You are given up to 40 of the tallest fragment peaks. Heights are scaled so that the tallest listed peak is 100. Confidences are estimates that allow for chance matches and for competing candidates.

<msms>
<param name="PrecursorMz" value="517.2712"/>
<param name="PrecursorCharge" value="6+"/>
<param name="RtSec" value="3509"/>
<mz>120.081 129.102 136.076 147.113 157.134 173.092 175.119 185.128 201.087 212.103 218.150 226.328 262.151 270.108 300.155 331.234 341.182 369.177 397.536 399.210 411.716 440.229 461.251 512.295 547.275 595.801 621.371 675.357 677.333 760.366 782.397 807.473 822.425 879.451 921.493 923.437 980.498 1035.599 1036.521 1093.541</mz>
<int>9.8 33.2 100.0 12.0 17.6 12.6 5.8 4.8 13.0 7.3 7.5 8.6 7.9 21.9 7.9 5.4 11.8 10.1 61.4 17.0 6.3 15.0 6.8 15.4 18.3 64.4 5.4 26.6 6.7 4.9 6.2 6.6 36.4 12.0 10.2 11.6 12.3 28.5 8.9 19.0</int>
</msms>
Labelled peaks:
129.10 y1-H2O
136.08 imm Y
147.11 y1
157.13 a2
185.13 b2
300.16 int(LEG)
369.18 b4-H2O
440.23 y8++
760.37 b7
782.40 y7
879.45 y8
923.44 b8
980.50 y9
1036.52 b9
Top hit: ALSDHHVYLEGTLLKPNMVTPGHAC[Carbamidomethyl]PIK
Certainty: 90%
Close rivals: none in contention
Modifications: carbamidomethylation on C25; Elemental formula: C138H220N38O39S2; Calculated mass: 3097.5841 Da; Error: -0.2 ppm; Bonds covered: 8 of 27; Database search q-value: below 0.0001; Protein: Fructose-bisphosphate aldolase C (Aldoc, P09117); Protein's organism: Rattus norvegicus; Neutral mass: 3097.584 Da; Residues whose order the peaks leave open: A1-L2, S3-V7, E10-V19, G22-I27

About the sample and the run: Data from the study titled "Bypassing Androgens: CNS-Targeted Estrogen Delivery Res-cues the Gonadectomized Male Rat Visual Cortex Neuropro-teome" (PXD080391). Taxon: Rattus norvegicus. Recorded for this sample: strain: Brown Norway; material: visual cortex; treatment: orchiectomy. Digestion was done with trypsin. Note that the instrument was Orbitrap Exploris 480.